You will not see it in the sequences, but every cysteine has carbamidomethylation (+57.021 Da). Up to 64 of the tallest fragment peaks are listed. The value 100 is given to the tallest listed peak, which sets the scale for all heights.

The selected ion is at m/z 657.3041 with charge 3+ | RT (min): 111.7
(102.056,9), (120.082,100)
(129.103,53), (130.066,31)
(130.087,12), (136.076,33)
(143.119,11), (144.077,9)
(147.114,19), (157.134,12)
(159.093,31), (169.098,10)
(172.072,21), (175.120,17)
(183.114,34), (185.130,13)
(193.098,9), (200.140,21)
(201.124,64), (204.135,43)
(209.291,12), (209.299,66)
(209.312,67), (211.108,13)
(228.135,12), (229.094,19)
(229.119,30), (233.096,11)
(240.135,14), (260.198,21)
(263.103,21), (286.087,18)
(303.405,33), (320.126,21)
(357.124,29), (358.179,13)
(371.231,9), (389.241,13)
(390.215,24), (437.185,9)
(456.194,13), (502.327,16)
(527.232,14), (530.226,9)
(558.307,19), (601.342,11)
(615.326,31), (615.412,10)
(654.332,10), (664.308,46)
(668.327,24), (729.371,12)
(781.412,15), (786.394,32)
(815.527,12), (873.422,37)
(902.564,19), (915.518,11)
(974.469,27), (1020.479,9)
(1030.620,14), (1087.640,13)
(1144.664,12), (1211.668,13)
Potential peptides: {"EVFDGYDGLTSGNGPAWGK": "99%"}
Chemical formula: C88H124N22O30
Error: +2.6 ppm
Matched intensity: 45%
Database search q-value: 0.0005
Protein: Probable cytochrome P450 12e1, mitochondrial (Cyp12e1, Q9VGZ0)
Residues: 127-145
Peak annotations:
(102.056,9) a1, (120.082,100) F immonium
(129.103,53) y1-H2O, (130.066,31) unknown
(130.087,12) y1-NH3, (136.076,33) Y immonium
(143.119,11) unknown, (144.077,9) unknown
(147.114,19) y1, (157.134,12) unknown
(159.093,31) W immonium, (169.098,10) unknown
(172.072,21) unknown, (175.120,17) unknown
(183.114,34) unknown, (185.130,13) unknown
(193.098,9) unknown, (200.140,21) unknown
(201.124,64) a2, (204.135,43) y2
(209.291,12) unknown, (209.299,66) unknown
(209.312,67) unknown, (211.108,13) b2-H2O
(228.135,12) unknown, (229.094,19) int(GNG)
(229.119,30) b2, (233.096,11) unknown
(240.135,14) unknown, (260.198,21) unknown
(263.103,21) unknown, (286.087,18) unknown
(303.405,33) unknown, (320.126,21) int(FDG)
(357.124,29) unknown, (358.179,13) b3-H2O
(371.231,9) unknown, (389.241,13) unknown
(390.215,24) y3, (437.185,9) unknown
(456.194,13) unknown, (502.327,16) unknown
(527.232,14) unknown, (530.226,9) b5-H2O
(558.307,19) y5, (601.342,11) unknown
(615.326,31) y6, (615.412,10) unknown
(654.332,10) unknown, (664.308,46) unknown
(668.327,24) unknown, (729.371,12) y7
(781.412,15) unknown, (786.394,32) y8
(815.527,12) unknown, (873.422,37) y9
(902.564,19) unknown, (915.518,11) unknown
(974.469,27) y10, (1020.479,9) unknown
(1030.620,14) unknown, (1087.640,13) unknown
(1144.664,12) unknown, (1211.668,13) unknown

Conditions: The sample was sourced from Drosophila melanogaster. Enzyme used for proteolysis: trypsin. Fragmented by HCD.